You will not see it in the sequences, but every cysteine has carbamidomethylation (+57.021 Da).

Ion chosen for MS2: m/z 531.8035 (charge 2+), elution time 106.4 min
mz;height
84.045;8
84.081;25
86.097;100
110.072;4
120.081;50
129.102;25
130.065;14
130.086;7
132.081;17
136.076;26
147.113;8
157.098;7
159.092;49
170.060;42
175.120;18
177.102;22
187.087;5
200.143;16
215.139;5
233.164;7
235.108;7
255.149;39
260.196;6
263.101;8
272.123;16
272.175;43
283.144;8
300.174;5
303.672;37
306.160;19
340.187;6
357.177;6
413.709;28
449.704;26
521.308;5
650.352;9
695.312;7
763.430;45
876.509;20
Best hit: WLLENFLK (almost certain, 99%)
Modifications: none | Calculated mass: 1061.5910 Da | Bond coverage: 6 of 7 | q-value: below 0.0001 | Protein: ATP-dependent helicase/nuclease subunit A (addA, Q8DT76) | Position in protein: 217-224 | Stretches of unproven order: N5-F6
Labelled peaks: 84.045 (imm. E-H2O); 84.081 (imm. K-NH3); 86.097 (imm. L/I); 120.081 (imm. F); 129.102 (y1-H2O); 130.086 (y1-NH3); 147.113 (y1); 159.092 (imm. W); 260.196 (y2); 272.175 (a2); 300.174 (b2); 357.177 (int(LEN)); 521.308 (y4); 650.352 (y5); 763.430 (y6); 876.509 (y7)

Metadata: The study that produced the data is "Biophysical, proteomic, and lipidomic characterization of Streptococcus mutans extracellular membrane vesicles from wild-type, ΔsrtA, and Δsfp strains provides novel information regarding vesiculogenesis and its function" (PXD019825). Species sampled: Streptococcus mutans serotype C. Recorded for this sample: material: cytoplasmic membrane; medium: Terleckyj defined medium; genotype: wild type. Proteolytic enzyme: trypsin. Spectra from Q Exactive HF.